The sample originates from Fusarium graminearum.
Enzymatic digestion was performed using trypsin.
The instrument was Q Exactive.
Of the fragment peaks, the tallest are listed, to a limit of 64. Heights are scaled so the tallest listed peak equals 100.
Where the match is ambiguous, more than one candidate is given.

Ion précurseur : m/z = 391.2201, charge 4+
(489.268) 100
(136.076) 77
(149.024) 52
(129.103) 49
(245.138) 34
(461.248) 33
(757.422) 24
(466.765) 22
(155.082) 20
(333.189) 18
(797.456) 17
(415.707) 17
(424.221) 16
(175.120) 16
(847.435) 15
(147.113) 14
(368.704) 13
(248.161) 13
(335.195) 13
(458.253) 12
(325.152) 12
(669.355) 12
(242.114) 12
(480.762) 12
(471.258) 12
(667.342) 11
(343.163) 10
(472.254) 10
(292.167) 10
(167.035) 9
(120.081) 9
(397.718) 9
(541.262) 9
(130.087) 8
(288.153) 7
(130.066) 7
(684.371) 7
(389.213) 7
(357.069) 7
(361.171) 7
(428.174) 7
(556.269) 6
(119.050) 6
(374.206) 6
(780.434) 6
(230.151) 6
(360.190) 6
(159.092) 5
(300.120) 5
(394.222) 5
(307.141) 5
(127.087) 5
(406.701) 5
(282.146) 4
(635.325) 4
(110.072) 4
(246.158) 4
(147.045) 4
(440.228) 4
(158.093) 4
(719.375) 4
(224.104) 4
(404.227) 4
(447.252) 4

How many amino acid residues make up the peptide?
Peptide length = 14 residues.

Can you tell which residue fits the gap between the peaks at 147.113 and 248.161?
The step is 101.048; threonine (T) has residue mass 101.048 and matches it.

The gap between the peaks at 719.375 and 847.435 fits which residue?
Difference 128.060, in line with glutamine (Q) (residue mass 128.059).

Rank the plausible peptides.
1. YKKPSDQLIPGSTK, near certain, 99%

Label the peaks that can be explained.
147.11: y1+
248.16: y2+
335.20: y3+
489.27: y5+
245.14: y5++
292.17: b2+
719.38: b6+
360.19: b6++
847.44: b7+
424.22: b7++
480.76: b8++
129.10: y1-H2O+
130.09: y1-NH3+
230.15: y2-H2O+
374.21: y4-H2O+
471.26: y5-H2O+
415.71: b7-NH3++
472.25: b8-NH3++
127.09: int(PG-CO)
155.08: int(PG)
224.10: int(PGS-H2O)
242.11: int(PGS)
300.12: int(PSD)
343.16: int(PGST)
541.26: int(PSDQL)
136.08: immonium Y

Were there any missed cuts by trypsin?
The count is 1, after K2.